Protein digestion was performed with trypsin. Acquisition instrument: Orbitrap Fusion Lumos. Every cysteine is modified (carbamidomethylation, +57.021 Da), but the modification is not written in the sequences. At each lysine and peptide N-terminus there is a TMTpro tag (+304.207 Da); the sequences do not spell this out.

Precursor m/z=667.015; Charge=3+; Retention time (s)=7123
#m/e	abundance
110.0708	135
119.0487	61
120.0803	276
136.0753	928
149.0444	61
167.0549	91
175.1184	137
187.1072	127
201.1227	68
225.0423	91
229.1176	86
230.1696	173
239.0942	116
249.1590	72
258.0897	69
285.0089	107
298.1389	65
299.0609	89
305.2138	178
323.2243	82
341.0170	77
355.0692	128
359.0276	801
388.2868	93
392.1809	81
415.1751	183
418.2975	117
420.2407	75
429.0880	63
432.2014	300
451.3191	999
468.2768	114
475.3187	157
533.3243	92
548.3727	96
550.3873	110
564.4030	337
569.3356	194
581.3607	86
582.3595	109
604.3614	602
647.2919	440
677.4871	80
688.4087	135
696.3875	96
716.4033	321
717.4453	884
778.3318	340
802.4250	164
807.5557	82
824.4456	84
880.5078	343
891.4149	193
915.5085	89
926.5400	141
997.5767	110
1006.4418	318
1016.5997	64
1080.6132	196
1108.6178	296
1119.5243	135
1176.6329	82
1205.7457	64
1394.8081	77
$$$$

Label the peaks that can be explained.
175.12 y1, 432.20 y3, 647.29 y5, 778.33 y6, 891.41 y7, 1006.44 y8, 1119.52 y9, 475.32 b2, 604.36 b3, 717.45 b4, 880.51 b5, 1108.62 b7, 415.18 y3-NH3, 201.12 internal LD-CO, 229.12 internal LD, 258.09 internal PC, 392.18 internal YLD, 136.08 Imm-Y, 305.21 tag ion

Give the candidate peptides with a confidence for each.
GLELYLDLMSQPCR
Chance of being right: 98%

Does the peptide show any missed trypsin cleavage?
None were missed.